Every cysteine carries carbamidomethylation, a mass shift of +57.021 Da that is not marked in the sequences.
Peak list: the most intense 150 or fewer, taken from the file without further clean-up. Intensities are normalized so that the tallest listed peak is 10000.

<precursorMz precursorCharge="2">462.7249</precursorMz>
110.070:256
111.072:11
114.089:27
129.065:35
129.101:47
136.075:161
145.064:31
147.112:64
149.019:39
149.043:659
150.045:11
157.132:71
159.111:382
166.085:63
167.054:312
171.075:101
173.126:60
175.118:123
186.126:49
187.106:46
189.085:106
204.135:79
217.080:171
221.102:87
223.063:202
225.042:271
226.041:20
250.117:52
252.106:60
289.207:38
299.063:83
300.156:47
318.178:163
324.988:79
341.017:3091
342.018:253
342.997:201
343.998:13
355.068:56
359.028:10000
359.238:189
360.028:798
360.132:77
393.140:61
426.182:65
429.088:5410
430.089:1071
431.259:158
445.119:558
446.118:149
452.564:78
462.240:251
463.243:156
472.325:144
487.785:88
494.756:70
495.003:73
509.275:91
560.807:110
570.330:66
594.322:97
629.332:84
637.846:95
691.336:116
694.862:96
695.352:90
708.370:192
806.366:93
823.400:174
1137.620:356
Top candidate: TDNYLNGK (confidence 90%)
Mods: none; Molecular formula: C39H61N11O15; Error: +0.4 ppm; Backbone bonds with an ion: 7 of 7; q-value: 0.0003
Assignments: 129.10: y1-18 | 136.08: Imm-Y | 147.11: y1 | 186.13: y2-18 | 187.11: y2-17 | 189.09: a2 | 204.14: y2 | 217.08: b2 | 318.18: y3 | 431.26: y4 | 594.32: y5 | 691.34: y6-17 | 708.37: y6 | 806.37: y7-17 | 823.40: y7

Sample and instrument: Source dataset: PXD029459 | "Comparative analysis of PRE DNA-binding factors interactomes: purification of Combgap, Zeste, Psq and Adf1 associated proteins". The sample under study is from Drosophila melanogaster. Recorded for this sample: strain: S2 cells; material: nuclear extract; extract: immunoprecipitation eluate. Digestion protease: trypsin. Recorded on Orbitrap Fusion Lumos.